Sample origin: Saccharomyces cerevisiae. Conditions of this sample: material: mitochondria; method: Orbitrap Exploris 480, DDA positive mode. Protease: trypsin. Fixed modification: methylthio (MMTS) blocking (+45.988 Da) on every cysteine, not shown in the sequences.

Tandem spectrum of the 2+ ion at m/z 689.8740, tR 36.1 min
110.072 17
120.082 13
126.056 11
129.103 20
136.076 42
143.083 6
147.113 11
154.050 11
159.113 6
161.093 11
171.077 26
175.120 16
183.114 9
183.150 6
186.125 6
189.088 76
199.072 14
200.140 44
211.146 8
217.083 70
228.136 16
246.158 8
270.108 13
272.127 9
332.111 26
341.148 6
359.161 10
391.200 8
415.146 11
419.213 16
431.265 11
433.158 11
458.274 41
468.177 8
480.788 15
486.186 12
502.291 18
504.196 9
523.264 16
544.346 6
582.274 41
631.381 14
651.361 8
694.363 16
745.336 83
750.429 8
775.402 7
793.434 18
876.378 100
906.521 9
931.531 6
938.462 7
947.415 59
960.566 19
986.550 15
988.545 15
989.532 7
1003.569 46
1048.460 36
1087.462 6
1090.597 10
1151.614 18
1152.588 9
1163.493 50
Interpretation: NLYGNSVSIGVQK
Posterior probability: 90%
Competing matches: none close
Theoretical neutral mass: 1377.7252 Da | Precursor mass error: +6.0 ppm | Share of listed intensity explained: 16% | Backbone bonds with an ion: 7 of 12 | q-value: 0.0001 | Protein match: FAS1 domain-containing protein YLR001C (YLR001C, Q07895)
Explained peaks: 200.140 -> a2; 136.076 -> immonium Y; 129.103 -> y1-H2O; 1151.614 -> y11; 228.136 -> b2; 988.545 -> y10; 631.381 -> y6; 147.113 -> y1; 431.265 -> y4; 391.200 -> b3; 544.346 -> y5; 931.531 -> y9